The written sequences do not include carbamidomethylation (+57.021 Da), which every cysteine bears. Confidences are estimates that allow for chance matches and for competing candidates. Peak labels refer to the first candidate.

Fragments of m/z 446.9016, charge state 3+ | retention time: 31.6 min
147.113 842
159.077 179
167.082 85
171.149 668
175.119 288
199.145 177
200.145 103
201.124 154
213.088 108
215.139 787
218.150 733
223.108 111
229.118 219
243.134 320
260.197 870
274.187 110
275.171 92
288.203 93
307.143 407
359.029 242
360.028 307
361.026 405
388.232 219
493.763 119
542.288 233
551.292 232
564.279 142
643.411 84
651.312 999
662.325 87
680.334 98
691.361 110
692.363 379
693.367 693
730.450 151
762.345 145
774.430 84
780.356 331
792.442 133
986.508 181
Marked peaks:
147.113 → y1
260.197 → y2
774.430 → y6
986.508 → y8
493.763 → y8++
542.288 → y9++
159.077 → b2
Sequence: GTPPPDQEKELK
Conf.: 99%
Modified residues: none
Calculated monoisotopic mass: 1337.6827 Da
Mass error: +0.2 ppm
Matched intensity: 21%
Species: Rattus norvegicus

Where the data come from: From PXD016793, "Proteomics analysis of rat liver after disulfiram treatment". Sample origin: Rattus norvegicus. The sample: strain: Sprague-Dawley; material: liver; treatment: disulfiram; dose: 100 mg/kg body weight; medium: standard diet; time: 12 weeks. Protein cleavage by trypsin. Spectra were acquired by HCD fragmentation; the instrument was Q Exactive.